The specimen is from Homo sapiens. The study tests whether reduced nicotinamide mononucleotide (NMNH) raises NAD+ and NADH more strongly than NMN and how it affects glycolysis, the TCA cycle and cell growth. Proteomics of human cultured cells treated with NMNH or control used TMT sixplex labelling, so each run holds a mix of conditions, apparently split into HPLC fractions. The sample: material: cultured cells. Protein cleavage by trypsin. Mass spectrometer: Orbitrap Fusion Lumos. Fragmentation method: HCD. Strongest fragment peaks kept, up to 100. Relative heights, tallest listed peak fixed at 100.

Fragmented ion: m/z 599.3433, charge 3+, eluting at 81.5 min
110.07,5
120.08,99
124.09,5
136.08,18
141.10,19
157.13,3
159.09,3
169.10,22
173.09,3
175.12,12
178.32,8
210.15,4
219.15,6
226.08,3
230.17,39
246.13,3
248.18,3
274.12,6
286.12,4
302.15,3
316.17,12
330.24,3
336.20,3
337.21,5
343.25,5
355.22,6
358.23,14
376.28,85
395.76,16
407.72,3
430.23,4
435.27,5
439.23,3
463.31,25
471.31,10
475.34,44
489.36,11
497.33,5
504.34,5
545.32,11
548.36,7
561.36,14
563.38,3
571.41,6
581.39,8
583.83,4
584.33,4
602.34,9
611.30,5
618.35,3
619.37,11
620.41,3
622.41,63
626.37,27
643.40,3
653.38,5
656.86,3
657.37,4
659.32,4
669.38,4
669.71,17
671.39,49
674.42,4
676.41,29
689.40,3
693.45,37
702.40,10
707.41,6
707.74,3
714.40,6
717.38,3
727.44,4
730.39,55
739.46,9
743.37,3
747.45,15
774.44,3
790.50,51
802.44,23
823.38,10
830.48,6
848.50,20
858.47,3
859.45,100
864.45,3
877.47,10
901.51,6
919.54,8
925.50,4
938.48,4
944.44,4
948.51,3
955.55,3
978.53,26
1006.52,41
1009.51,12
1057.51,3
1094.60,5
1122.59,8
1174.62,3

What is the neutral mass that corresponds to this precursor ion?
Mass (neutral) 1795.008 Da, computed as (m/z − 1.00728) × 3.

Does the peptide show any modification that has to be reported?
Yes. Mods: a TMT 6/10/11-plex tag on the N-terminus and a TMT 6/10/11-plex tag on K12.

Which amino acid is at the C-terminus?
Lysine, K.

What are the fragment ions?
m/z 120.08: imm(F)
m/z 141.10: int. PA-CO
m/z 169.10: int. PA
m/z 230.17: intact tag
m/z 302.15: int. GFP
m/z 316.17: int. FPA
m/z 330.24: a1
m/z 358.23: b1
m/z 376.28: y1
m/z 395.76: y5(2+)
m/z 471.31: b2
m/z 475.34: y2
m/z 622.41: y3
m/z 643.40: a4
m/z 653.38: b4-H2O
m/z 671.39: b4
m/z 693.45: y4
m/z 774.44: a5
m/z 790.50: y5
m/z 802.44: b5
m/z 859.45: b6
m/z 978.53: a7
m/z 1006.52: b7
m/z 1174.62: b9

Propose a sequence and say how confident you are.
(+229.16)-QIEAMGFPAFVK(+229.16)
Probability: 99%
Alternatives: none

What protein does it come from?
Copper-transporting ATPase 1 (ATP7A, Q04656), residues 228 to 239.

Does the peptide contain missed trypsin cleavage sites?
Missed cleavages: none.

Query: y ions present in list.
y1, y2, y3, y4 and y5.